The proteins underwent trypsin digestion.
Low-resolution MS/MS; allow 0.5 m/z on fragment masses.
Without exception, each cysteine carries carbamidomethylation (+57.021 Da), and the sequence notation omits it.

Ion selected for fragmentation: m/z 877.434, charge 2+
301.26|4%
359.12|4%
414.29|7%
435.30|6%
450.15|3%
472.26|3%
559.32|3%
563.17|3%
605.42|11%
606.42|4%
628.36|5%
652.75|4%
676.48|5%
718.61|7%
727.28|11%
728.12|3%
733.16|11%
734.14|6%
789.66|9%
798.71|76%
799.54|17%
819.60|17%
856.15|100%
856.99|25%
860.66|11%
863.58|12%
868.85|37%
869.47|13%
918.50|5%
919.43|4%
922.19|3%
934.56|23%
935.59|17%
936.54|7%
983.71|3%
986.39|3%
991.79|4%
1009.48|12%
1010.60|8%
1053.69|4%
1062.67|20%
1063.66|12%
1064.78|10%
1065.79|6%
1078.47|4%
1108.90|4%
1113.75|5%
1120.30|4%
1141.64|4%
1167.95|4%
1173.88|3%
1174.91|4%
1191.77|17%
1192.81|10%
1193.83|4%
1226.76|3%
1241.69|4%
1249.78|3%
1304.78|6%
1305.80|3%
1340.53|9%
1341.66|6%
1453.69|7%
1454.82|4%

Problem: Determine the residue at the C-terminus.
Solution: R = arginine.

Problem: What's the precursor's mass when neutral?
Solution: Multiplying (m/z − 1.00728) by 2 gives a neutral mass of 1752.853 Da.

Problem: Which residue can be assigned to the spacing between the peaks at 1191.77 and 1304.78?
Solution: gap=113.01; residue=leucine or isoleucine (L/I); residue mass=113.08

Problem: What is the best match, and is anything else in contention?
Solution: (+43.01)-DMCLEKDTLGLFLR, probability 0.85

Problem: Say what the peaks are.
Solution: 435.30 = y3, 450.15 = b3, 563.17 = b4, 605.42 = y5, 606.42 = y5 isotope, 718.61 = y6, 733.16 = y12^2, 789.66 = y13-H2O^2, 798.71 = y13^2, 819.60 = y7, 868.85 = precursor-H2O^2, 918.50 = b7-NH3, 934.56 = y8, 935.59 = y8 isotope, 1062.67 = y9, 1063.66 = y9 isotope, 1173.88 = y10-H2O, 1191.77 = y10, 1192.81 = y10 isotope, 1304.78 = y11, 1305.80 = y11 isotope